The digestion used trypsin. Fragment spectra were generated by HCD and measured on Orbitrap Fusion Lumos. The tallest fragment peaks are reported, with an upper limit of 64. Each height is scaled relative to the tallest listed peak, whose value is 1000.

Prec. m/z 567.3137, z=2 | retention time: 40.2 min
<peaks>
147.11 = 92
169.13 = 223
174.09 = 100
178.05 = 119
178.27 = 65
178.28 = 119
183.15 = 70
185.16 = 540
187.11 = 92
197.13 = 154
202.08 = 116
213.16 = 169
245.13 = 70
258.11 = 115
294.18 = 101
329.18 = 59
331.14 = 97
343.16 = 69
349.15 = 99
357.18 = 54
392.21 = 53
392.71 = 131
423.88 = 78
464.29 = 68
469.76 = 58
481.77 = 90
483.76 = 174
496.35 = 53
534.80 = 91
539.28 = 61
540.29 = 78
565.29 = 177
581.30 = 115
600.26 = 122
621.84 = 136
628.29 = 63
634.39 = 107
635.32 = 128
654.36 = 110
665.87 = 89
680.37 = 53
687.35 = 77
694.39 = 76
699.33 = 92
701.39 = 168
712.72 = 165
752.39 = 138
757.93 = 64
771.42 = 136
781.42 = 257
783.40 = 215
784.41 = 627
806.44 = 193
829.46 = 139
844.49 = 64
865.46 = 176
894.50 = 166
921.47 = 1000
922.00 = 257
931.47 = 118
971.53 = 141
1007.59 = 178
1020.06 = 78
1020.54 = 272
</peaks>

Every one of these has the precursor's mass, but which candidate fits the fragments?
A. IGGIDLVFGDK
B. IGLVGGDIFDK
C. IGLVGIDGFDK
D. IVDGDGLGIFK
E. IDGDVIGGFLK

The answer is D, IVDGDGLGIFK.

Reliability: firm, 99%
Peak identities: 147.11 y1; 185.16 a2; 213.16 b2; 294.18 y2; 343.16 internal GDGL; 464.29 y4; 634.39 y6; 806.44 y8; 921.47 y9; 1020.54 y10